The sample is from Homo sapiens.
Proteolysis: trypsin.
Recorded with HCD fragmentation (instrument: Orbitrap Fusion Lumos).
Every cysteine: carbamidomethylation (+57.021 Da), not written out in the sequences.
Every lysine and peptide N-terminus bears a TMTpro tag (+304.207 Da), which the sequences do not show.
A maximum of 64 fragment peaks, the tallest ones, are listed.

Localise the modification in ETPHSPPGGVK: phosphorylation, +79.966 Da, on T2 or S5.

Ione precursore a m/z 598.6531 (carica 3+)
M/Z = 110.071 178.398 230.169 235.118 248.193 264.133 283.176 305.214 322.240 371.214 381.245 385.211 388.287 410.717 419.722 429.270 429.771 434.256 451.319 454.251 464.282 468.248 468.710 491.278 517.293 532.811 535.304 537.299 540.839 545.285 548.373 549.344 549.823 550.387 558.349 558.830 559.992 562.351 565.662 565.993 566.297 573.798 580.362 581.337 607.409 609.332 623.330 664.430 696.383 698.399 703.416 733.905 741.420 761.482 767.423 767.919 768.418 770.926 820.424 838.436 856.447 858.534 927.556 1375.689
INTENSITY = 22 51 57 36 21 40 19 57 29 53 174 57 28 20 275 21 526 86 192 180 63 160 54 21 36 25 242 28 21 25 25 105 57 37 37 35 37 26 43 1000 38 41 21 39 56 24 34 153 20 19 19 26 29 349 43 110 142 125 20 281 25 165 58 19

The residue carrying it is S5: ETPHS[+79.9663]PPGGVK. The evidence from b4++ at 385.211 and b2 at 535.304 fits S5 and not T2.

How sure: 99%
Fragment annotation:
* 451.319 = y1
* 550.387 = y2
* 607.409 = y3
* 664.430 = y4
* 761.482 = y5
* 381.245 = y5++
* 858.534 = y6
* 429.771 = y6++
* 434.256 = b1
* 535.304 = b2
* 385.211 = b4++
* 468.710 = b5++
* 927.556 = y7-H3PO4
* 464.282 = y7-H3PO4++
* 532.811 = y8-H3PO4++
* 581.337 = y9-H3PO4++
* 517.293 = b2-H2O
* 838.436 = b5-H3PO4
* 419.722 = b5-H3PO4++
* 468.248 = b6-H3PO4++
* 545.285 = b8-H3PO4++
* 573.798 = b9-H3PO4++
* 623.330 = b10-H3PO4++
* 565.993 = parent-H3PO4+++
* 235.118 = PH internal
* 110.071 = imm(H)
* 305.214 = cleaved tag